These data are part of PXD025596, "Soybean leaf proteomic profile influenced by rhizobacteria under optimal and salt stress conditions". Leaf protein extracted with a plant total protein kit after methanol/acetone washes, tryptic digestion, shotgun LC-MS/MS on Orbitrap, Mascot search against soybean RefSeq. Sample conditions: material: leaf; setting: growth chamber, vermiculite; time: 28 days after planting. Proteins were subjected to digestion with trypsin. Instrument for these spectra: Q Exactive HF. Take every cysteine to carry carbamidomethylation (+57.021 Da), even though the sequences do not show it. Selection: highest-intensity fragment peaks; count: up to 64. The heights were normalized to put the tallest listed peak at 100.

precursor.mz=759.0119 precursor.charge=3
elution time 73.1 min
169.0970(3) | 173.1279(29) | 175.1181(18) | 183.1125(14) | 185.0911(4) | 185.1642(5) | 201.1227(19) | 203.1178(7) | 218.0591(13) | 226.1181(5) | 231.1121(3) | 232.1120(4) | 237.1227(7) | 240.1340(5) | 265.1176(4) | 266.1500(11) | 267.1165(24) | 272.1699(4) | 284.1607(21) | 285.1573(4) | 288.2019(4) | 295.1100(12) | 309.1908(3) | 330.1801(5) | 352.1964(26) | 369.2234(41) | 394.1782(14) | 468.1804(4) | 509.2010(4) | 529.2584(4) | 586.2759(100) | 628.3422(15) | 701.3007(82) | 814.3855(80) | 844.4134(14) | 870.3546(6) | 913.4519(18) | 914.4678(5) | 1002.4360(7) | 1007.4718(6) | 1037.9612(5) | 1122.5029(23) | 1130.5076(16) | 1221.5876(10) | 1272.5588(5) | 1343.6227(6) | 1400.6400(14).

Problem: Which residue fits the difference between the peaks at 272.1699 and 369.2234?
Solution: The gap comes to 97.0535. The residue that fits is proline (P), residue mass 97.0528.

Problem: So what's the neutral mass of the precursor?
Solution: 2274.014 Da [(m/z − 1.00728) × 3].

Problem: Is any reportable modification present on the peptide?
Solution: No, none.

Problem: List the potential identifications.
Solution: VTTYGESHGGGVGCVIDGCPPR (99%)

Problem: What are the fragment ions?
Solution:
ion	m/z
a_2	173.1279
y_1	175.1181
b_2-H2O	183.1125
b_2	201.1227
internal GC	218.0591
internal TY-CO	237.1227
internal TY	265.1176
y_2	272.1699
b_3-H2O	284.1607
y_3-NH3	352.1964
y_3	369.2234
y_4	529.2584
y_5	586.2759
y_6	701.3007
y_7	814.3855
y_8	913.4519
b_20++	1002.4360
y_20++	1037.9612
y_10	1130.5076
y_13	1343.6227
y_14	1400.6400

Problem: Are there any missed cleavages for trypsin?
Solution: None present.